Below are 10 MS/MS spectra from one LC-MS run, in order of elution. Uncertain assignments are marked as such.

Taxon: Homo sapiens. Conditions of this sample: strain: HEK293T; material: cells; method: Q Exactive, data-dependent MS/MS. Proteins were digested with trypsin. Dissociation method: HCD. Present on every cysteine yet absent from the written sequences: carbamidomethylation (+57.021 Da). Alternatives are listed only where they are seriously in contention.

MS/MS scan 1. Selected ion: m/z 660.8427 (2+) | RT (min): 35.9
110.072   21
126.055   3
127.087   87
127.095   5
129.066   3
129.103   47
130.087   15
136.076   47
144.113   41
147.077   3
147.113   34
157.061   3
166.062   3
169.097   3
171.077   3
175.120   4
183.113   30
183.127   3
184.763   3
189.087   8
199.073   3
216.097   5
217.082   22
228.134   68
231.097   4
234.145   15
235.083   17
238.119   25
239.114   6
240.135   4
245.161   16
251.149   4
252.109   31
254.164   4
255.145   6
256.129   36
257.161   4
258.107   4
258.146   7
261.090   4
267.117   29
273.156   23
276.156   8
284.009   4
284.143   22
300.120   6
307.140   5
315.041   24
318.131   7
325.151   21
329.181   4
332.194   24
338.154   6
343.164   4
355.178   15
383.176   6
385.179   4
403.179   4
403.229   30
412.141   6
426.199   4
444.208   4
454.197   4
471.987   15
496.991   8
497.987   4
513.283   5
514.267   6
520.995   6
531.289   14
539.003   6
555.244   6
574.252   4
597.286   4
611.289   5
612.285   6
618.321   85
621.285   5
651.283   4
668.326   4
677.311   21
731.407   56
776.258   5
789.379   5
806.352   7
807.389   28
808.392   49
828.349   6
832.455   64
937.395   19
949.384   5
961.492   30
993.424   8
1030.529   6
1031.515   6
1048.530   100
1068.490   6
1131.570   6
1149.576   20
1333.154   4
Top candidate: (+43.01)-KTSETLSQAGQK
Match probability: 80%
Could also be: K(+43.01)TSETLSQAGQK - 20%
Identified fragments, assuming the first: 129.066 -> int(AG), 129.103 -> y1-H2O, 130.087 -> y1-NH3, 144.113 -> a1, 147.113 -> y1, 171.077 -> int(TS-H2O), 189.087 -> int(TS), 199.073 -> int(SE-H2O), 216.097 -> int(SQ), 217.082 -> int(SE), 231.097 -> int(ET), 245.161 -> a2, 255.145 -> b2-H2O, 256.129 -> b2-NH3, 257.161 -> y2-H2O, 258.146 -> y2-NH3, 273.156 -> b2, 300.120 -> int(TSE-H2O), 318.131 -> int(TSE), 329.181 -> int(LSQ), 332.194 -> y3, 343.164 -> b3-NH3, 403.229 -> y4, 514.267 -> y5-NH3, 531.289 -> y5, 618.321 -> y6, 731.407 -> y7, 832.455 -> y8, 961.492 -> y9, 1048.530 -> y10, 1131.570 -> y11-H2O, 1149.576 -> y11

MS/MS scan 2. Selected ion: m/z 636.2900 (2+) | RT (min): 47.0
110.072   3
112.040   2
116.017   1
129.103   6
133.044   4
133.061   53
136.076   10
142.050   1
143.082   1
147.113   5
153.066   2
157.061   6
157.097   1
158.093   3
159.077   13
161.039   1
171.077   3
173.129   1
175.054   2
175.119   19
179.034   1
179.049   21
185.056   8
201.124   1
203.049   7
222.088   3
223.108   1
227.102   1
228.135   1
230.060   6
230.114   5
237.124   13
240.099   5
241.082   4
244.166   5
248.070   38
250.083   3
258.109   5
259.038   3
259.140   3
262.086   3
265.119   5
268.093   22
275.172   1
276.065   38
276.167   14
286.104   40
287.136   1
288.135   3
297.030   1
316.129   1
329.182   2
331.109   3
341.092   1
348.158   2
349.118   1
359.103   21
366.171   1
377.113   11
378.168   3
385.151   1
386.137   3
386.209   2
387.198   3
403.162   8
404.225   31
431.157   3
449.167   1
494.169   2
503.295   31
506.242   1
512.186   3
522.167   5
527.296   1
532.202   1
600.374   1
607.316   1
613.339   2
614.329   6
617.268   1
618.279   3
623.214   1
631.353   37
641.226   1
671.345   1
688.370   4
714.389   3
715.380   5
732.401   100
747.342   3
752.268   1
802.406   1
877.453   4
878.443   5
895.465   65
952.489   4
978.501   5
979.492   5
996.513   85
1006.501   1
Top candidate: N(+0.98)CTYTQVQTR
Match probability: 99%
Could also be: -
Identified fragments: 133.044 -> imm. C(cam), 136.076 -> imm. Y, 158.093 -> y1-NH3, 175.119 -> y1, 228.135 -> int(QV), 230.114 -> int(TQ), 237.124 -> int(TY-CO), 248.070 -> a2, 259.038 -> b2-NH3, 259.140 -> y2-NH3, 262.086 -> int(CT), 265.119 -> int(TY), 276.065 -> b2, 276.167 -> y2, 329.182 -> int(TQV), 349.118 -> a3, 359.103 -> b3-H2O, 377.113 -> b3, 387.198 -> y3-NH3, 404.225 -> y3, 503.295 -> y4, 522.167 -> b4-H2O, 613.339 -> y5-H2O, 614.329 -> y5-NH3, 623.214 -> b5-H2O, 631.353 -> y5, 641.226 -> b5, 714.389 -> y6-H2O, 715.380 -> y6-NH3, 732.401 -> y6, 877.453 -> y7-H2O, 878.443 -> y7-NH3, 895.465 -> y7, 978.501 -> y8-H2O, 979.492 -> y8-NH3, 996.513 -> y8

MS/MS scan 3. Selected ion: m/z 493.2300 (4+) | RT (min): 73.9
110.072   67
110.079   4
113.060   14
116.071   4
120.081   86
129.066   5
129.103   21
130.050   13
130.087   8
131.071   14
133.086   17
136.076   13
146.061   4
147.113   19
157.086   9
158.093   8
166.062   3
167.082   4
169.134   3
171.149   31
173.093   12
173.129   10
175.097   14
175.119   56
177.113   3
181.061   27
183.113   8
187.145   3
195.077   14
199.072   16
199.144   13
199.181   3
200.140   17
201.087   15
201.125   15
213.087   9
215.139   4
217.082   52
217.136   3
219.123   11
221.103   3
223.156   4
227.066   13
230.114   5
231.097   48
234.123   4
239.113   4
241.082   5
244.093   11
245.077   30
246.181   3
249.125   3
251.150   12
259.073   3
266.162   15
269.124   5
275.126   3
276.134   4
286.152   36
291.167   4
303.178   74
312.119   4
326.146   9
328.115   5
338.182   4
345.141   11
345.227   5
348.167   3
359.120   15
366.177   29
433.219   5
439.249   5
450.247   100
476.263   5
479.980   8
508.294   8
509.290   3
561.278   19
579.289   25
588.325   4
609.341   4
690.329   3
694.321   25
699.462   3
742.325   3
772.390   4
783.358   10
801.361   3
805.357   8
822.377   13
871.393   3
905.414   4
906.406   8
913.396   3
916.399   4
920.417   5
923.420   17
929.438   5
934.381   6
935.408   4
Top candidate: DENIHTSHITQDEFQR
Match probability: 99%
Could also be: -
Identified fragments: 110.072 -> imm. H, 120.081 -> imm. F, 158.093 -> y1-NH3, 175.119 -> y1, 187.145 -> int(IT-CO), 215.139 -> int(IT), 217.082 -> a2, 221.103 -> int(HT-H2O), 223.156 -> int(IH-CO), 227.066 -> b2-H2O, 230.114 -> int(TQ), 239.113 -> int(HT), 244.093 -> int(EN), 245.077 -> b2, 251.150 -> int(IH), 276.134 -> int(FQ), 286.152 -> y2-NH3, 303.178 -> y2, 326.146 -> int(HTS), 338.182 -> int(SHI), 345.141 -> int(TQD), 359.120 -> b3, 433.219 -> y3-NH3, 450.247 -> y3, 561.278 -> y4-H2O, 579.289 -> y4, 694.321 -> y5, 822.377 -> y6, 905.414 -> y7-H2O, 916.399 -> b8-H2O, 923.420 -> y7

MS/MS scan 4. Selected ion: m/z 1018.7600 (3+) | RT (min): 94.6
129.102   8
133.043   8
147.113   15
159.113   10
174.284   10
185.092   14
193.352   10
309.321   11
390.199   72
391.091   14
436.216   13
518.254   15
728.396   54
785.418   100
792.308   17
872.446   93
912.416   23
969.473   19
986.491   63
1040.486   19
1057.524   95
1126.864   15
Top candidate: VSPSTCCSENNQEDCDLANSGPLQNEK as its M+1 isotope
Match probability: 90%
Could also be: -
Identified fragments: 129.102 -> y1-H2O, 133.043 -> imm. C(cam), 147.113 -> y1, 159.113 -> a2, 185.092 -> int(SP), 390.199 -> y3, 391.091 -> int(DCD), 518.254 -> y4, 728.396 -> y6, 785.418 -> y7, 792.308 -> b7, 872.446 -> y8, 969.473 -> y9-NH3, 986.491 -> y9, 1040.486 -> y10-NH3, 1057.524 -> y10

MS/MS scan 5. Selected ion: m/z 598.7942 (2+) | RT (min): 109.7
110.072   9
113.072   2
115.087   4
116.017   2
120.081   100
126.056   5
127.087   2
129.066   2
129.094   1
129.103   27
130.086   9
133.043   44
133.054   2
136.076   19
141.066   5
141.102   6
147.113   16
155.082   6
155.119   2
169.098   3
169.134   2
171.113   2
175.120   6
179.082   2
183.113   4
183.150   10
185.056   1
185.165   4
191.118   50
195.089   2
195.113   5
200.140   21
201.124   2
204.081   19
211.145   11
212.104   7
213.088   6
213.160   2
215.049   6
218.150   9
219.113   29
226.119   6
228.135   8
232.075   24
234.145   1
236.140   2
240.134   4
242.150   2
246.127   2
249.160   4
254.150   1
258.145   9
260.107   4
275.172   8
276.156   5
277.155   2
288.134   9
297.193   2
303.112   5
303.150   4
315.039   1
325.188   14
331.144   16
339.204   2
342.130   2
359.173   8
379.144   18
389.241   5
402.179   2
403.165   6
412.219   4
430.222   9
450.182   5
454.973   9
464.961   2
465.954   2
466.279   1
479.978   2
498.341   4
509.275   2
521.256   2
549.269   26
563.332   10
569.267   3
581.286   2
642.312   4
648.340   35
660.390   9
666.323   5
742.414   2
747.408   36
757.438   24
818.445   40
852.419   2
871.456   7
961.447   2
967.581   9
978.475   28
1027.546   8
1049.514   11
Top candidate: FACAVVCIQ(+0.98)K
Match probability: 99%
Could also be: -
Identified fragments: 120.081 -> imm. F, 129.103 -> y1-H2O, 130.086 -> y1-NH3, 133.043 -> imm. C(cam), 147.113 -> y1, 171.113 -> int(AV), 191.118 -> a2, 204.081 -> int(AC-CO), 219.113 -> b2, 232.075 -> int(AC), 258.145 -> y2-H2O, 260.107 -> int(VC), 276.156 -> y2, 303.112 -> int(ACA), 331.144 -> int(CAV), 359.173 -> int(VVC), 379.144 -> b3, 389.241 -> y3, 402.179 -> int(ACAV), 403.165 -> int(CIQ(+0.98)), 450.182 -> b4, 549.269 -> y4, 648.340 -> y5, 747.408 -> y6, 818.445 -> y7, 961.447 -> y8-NH3, 978.475 -> y8, 1049.514 -> y9

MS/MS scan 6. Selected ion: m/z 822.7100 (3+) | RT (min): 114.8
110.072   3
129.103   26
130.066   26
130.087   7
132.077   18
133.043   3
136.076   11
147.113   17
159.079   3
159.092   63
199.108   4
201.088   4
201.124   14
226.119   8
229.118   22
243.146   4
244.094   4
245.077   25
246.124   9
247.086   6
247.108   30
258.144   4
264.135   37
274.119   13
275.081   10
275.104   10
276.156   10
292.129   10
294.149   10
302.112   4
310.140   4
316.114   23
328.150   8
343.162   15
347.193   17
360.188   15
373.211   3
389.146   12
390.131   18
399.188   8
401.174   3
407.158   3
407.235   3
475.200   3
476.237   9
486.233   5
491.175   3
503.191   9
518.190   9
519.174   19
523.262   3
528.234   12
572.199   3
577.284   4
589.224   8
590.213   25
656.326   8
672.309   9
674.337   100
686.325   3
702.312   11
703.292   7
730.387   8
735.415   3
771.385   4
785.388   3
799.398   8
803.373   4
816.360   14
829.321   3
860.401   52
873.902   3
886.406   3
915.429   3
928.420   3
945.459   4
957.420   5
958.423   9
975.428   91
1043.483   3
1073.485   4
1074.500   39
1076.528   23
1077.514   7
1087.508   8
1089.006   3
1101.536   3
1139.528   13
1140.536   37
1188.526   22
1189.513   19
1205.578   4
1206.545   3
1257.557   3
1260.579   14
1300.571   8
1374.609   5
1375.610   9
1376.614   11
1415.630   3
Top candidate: QYDEALNKQDWVDGEPTEAEK as its M+1 isotope
Match probability: 70%
Could also be: QYDEALNKQ(+0.98)DWVDGEPTEAEK - 10%; QYDEALN(+0.98)KQDWVDGEPTEAEK - 10%
Identified fragments, assuming the first: 129.103 -> y1-H2O, 130.066 -> y2-NH3(2+), 130.087 -> y1-NH3, 136.076 -> imm. Y, 147.113 -> y1, 159.092 -> imm. W, 199.108 -> int(PT), 201.088 -> int(EA), 243.146 -> int(NK), 244.094 -> int(QD), 245.077 -> int(DE), 258.144 -> y2-H2O, 264.135 -> a2, 274.119 -> b2-H2O, 275.104 -> b2-NH3, 276.156 -> y2, 292.129 -> b2, 302.112 -> int(DW), 310.140 -> int(EPT-H2O), 316.114 -> int(DEA), 328.150 -> int(EPT), 347.193 -> y3, 389.146 -> b3-H2O, 390.131 -> b3-NH3, 399.188 -> int(PTEA), 407.158 -> b3, 476.237 -> y4, 486.233 -> int(NKQD), 518.190 -> b4-H2O, 519.174 -> b4-NH3, 528.234 -> int(PTEAE), 577.284 -> y5, 589.224 -> b5-H2O, 590.213 -> b5-NH3, 656.326 -> y6-H2O, 674.337 -> y6, 702.312 -> b6-H2O, 703.292 -> b6-NH3, 803.373 -> y7, 860.401 -> y8, 957.420 -> y9-H2O, 958.423 -> y9-H2O iso1, 975.428 -> y9, 1073.485 -> b9-NH3, 1074.500 -> y10, 1087.508 -> y19(2+), 1188.526 -> b10-NH3, 1260.579 -> y11, 1374.609 -> b11-NH3, 1375.610 -> y12, 1376.614 -> y12 iso1

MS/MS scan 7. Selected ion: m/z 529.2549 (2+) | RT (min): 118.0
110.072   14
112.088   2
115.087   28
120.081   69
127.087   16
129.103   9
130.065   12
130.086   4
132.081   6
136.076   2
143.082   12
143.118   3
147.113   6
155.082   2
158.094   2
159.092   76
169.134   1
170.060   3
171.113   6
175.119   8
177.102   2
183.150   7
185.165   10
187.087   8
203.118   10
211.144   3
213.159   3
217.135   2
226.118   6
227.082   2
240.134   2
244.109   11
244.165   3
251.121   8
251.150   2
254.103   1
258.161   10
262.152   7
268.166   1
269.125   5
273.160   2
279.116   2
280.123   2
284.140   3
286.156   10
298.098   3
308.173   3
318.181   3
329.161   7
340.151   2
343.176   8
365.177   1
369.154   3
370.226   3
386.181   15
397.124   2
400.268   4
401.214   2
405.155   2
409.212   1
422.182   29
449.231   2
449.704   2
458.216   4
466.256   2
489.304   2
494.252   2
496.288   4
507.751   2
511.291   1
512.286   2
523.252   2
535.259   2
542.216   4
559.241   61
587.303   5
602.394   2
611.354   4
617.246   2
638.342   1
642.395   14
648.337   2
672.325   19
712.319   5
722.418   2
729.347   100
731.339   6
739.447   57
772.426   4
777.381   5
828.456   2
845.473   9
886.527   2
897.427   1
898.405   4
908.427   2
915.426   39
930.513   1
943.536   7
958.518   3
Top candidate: (+43.01)-VWGLHCSR
Match probability: 99%
Could also be: -
Identified fragments: 110.072 -> imm. H, 112.088 -> imm. R-NH3, 115.087 -> a1, 143.082 -> b1, 143.118 -> int(GL-CO), 158.094 -> y1-NH3, 159.092 -> imm. W, 171.113 -> int(GL), 175.119 -> y1, 244.109 -> int(WG), 251.150 -> int(LH), 262.152 -> y2, 280.123 -> y4(2+), 298.098 -> int(HC), 308.173 -> int(GLH), 329.161 -> b2, 365.177 -> y6(2+), 386.181 -> b3, 405.155 -> y3-NH3, 422.182 -> y3, 449.704 -> y7-NH3(2+), 458.216 -> y7(2+), 494.252 -> int(WGLH), 542.216 -> y4-NH3, 559.241 -> y4, 672.325 -> y5, 712.319 -> y6-NH3, 729.347 -> y6, 898.405 -> y7-NH3, 915.426 -> y7

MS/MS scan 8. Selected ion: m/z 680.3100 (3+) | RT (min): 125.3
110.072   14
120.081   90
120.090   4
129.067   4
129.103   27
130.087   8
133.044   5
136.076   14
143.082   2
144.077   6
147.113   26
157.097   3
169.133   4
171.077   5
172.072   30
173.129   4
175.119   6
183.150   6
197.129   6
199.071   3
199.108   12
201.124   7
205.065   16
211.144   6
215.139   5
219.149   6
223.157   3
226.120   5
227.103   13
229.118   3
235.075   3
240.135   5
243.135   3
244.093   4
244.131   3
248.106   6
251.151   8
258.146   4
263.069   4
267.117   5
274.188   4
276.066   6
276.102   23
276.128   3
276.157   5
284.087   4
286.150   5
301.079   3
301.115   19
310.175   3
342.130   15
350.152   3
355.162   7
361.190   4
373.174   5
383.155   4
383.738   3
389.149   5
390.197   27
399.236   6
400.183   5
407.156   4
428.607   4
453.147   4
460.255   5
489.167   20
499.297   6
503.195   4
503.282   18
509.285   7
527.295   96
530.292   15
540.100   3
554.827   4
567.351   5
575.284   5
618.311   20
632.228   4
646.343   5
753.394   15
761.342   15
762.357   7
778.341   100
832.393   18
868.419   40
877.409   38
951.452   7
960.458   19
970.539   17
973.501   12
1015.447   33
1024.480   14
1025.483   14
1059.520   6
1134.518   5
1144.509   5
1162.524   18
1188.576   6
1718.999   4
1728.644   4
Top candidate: ERIQPEDM(+15.99)FVCDINEK
Match probability: 90%
Could also be: -
Identified fragments: 120.081 -> imm. F, 129.103 -> y1-H2O, 130.087 -> y1-NH3, 133.044 -> imm. C(cam), 147.113 -> y1, 199.108 -> int(PE-CO), 201.124 -> int(DI-CO), 226.120 -> int(QP), 227.103 -> int(PE), 229.118 -> int(DI), 235.075 -> int(DM(+15.99)-CO), 244.093 -> int(NE), 258.146 -> y2-H2O, 263.069 -> int(DM(+15.99)), 276.066 -> int(CD), 276.157 -> y2, 286.150 -> b2, 342.130 -> int(PED), 355.162 -> int(QPE), 373.174 -> y3-NH3, 389.149 -> int(CDI), 390.197 -> y3, 399.236 -> b3, 489.167 -> int(PEDM(+15.99)), 499.297 -> a4, 503.195 -> int(CDIN), 503.282 -> y4, 509.285 -> b4-H2O, 527.295 -> b4, 618.311 -> y5, 753.394 -> b6, 778.341 -> y6, 868.419 -> b7, 877.409 -> y7, 951.452 -> b8-CH4SO, 1015.447 -> b8, 1024.480 -> y8, 1025.483 -> y8 iso1, 1134.518 -> a9, 1144.509 -> b9-H2O, 1162.524 -> b9

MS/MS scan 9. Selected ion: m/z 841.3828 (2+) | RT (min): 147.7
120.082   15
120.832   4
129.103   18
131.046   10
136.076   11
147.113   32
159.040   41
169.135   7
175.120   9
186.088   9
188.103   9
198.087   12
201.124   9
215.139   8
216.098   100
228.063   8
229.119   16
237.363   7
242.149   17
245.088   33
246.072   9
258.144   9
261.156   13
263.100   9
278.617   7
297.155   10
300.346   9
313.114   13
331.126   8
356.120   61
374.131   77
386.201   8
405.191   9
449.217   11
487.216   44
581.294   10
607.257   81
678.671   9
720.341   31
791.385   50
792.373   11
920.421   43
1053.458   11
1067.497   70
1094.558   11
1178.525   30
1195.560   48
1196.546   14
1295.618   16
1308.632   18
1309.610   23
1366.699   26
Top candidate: (+43.01)-DSQLQFEAISDEEK
Match probability: 99%
Could also be: -
Identified fragments: 120.082 -> imm. F, 129.103 -> y1-H2O, 131.046 -> a1, 147.113 -> y1, 159.040 -> b1, 188.103 -> int(SQ-CO), 198.087 -> int(SQ-H2O), 201.124 -> int(IS), 216.098 -> int(SQ), 228.063 -> b2-H2O, 242.149 -> int(QL), 246.072 -> b2, 258.144 -> y2-H2O, 356.120 -> b3-H2O, 374.131 -> b3, 487.216 -> b4, 607.257 -> y5, 720.341 -> y6, 791.385 -> y7, 920.421 -> y8, 1067.497 -> y9, 1178.525 -> y10-NH3, 1195.560 -> y10, 1308.632 -> y11

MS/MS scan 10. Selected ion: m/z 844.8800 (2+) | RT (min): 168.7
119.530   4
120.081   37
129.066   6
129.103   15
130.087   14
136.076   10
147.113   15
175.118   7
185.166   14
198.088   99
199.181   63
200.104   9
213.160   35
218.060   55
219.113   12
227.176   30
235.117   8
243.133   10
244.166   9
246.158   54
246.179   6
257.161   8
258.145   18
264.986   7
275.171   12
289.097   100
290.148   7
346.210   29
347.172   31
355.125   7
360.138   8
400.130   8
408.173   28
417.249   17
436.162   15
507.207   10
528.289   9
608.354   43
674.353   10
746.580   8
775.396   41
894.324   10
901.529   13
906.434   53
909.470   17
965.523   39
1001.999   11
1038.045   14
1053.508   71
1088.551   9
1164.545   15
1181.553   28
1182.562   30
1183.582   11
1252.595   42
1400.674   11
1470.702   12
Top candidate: GCAFAQFMTQEAAQK as its M+1 isotope
Match probability: 90%
Could also be: -
Identified fragments: 120.081 -> imm. F, 129.103 -> y1-H2O, 130.087 -> y1-NH3, 147.113 -> y1, 200.104 -> int(AQ), 218.060 -> b2, 219.113 -> int(AF), 257.161 -> y2-H2O, 258.145 -> y2-NH3, 275.171 -> y2, 289.097 -> b3, 290.148 -> int(AFA), 346.210 -> y3, 347.172 -> int(FAQ), 408.173 -> a4, 417.249 -> y4, 436.162 -> b4, 507.207 -> b5, 674.353 -> y6, 775.396 -> y7, 906.434 -> y8, 1053.508 -> y9, 1164.545 -> y10-NH3, 1181.553 -> y10, 1182.562 -> y10 iso1, 1252.595 -> y11, 1470.702 -> y13